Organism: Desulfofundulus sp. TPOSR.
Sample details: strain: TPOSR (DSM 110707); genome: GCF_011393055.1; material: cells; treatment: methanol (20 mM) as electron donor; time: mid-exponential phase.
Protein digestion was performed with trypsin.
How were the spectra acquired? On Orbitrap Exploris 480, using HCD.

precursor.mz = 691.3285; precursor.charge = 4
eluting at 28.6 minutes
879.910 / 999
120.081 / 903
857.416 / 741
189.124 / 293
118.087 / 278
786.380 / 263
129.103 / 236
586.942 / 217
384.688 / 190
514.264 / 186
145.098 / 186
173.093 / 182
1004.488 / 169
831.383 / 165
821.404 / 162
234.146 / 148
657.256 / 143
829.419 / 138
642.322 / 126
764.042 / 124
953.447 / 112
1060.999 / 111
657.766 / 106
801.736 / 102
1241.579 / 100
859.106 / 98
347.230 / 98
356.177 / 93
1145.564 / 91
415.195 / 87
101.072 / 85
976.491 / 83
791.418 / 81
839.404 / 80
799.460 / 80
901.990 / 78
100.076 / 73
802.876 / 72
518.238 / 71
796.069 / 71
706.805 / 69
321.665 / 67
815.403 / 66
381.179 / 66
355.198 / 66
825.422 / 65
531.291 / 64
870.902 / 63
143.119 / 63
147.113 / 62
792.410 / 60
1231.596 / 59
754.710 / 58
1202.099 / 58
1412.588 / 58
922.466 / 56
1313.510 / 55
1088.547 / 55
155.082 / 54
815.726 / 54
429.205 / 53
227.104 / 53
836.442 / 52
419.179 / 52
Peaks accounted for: [(147.113, "y1 +K"), (234.146, "y2 +S"), (347.230, "y3 +L"), (791.418, "y7"), (922.466, "y8 +M"), (1241.579, "y11 +GFD"), (802.876, "y14²⁺ +PEH"), (831.383, "y15²⁺ +G"), (879.910, "y16²⁺ +P"), (586.942, "y16³⁺"), (953.447, "y17²⁺ +F"), (1060.999, "y20²⁺ +SGA"), (415.195, "b3 +REE"), (514.264, "b4 +V"), (642.322, "b5 +Q"), (321.665, "b5²⁺"), (786.380, "b7 +SG"), (857.416, "b8 +A"), (429.205, "b8²⁺"), (1004.488, "b9 +F"), (129.103, "y1-H2O"), (870.902, "y16-H2O²⁺"), (356.177, "b6-H2O²⁺"), (384.688, "b7-H2O²⁺"), (839.404, "b8-H2O"), (829.419, "a8"), (976.491, "a9"), (155.082, "PG internal"), (227.104, "PE internal"), (381.179, "PGPE internal"), (518.238, "PGPEH internal"), (101.072, "immonium Q"), (120.081, "immonium F")]
Match: REEVQSGAFPGPEHGFDMSEEVLSK (prob. 99%)
PTMs: none
Elemental formula: C119H180N32O42S
Precursor mass error: +7.1 ppm
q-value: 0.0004
Stretches of unproven order: R1-E3, S6-G7, P12-H14, G15-D17, S19-V22